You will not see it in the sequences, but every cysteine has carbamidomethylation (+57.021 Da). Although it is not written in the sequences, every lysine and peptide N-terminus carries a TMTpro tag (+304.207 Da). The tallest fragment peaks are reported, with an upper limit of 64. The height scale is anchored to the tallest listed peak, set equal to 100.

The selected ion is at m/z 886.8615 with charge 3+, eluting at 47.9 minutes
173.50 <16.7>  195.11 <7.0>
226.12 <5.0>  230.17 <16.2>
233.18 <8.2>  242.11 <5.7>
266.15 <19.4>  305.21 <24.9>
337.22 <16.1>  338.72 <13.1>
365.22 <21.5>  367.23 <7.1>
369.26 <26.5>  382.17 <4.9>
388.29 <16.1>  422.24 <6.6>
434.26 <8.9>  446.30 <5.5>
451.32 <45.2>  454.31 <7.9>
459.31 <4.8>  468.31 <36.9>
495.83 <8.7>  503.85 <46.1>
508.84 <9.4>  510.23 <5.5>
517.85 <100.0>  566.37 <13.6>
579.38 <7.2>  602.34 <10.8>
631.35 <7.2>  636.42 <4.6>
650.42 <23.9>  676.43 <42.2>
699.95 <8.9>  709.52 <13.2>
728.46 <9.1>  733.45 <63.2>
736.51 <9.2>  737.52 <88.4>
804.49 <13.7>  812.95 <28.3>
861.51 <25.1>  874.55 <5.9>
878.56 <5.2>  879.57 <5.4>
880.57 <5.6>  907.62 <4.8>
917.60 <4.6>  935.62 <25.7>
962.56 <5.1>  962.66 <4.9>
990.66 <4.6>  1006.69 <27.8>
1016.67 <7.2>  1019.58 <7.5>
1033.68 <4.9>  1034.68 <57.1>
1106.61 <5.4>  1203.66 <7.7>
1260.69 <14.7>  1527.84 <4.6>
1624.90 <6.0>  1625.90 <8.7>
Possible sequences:
1. KPTVPPAVGPSGTGAGPQK, probability 0.99
PTMs: only the fixed ones | Calculated monoisotopic mass: 2657.5686 Da | Error: -2.2 ppm | Explained intensity: 80% | Backbone bonds with an ion: 16 of 18 | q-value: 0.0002 | Precursor neutral mass: 2657.563 Da
Peak annotations:
  195.11 internal PP
  226.12 internal PQ
  242.11 internal GPS
  266.15 internal PPA
  305.21 cleaved tag
  338.72 y3^2
  365.22 internal VPPA
  367.23 y4^2
  369.26 b1^2
  422.24 internal PPAVG
  451.32 y1
  459.31 b3-H2O^2
  468.31 b3^2
  508.84 b4-H2O^2
  517.85 b4^2
  566.37 b5^2
  579.38 y2
  602.34 y10^2
  650.42 b7^2
  676.43 y3
  699.95 b8^2
  709.52 a1
  728.46 b9^2
  733.45 y4
  737.52 b1
  804.49 y5
  812.95 y15^2
  861.51 y6
  907.62 a3
  917.60 b3-H2O
  935.62 b3
  962.56 y7
  1006.69 a4
  1016.67 b4-H2O
  1019.58 y8
  1034.68 b4
  1106.61 y9
  1203.66 y10
  1260.69 y11
  1527.84 y14
  1624.90 y15
  1625.90 y15 isotope

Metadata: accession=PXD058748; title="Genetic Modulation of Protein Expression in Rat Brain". This sample is of Rattus norvegicus origin. Conditions of this sample: material: whole brain. Peptides were produced with trypsin as the protease. MS2 spectra: HCD, acquired on Orbitrap Fusion.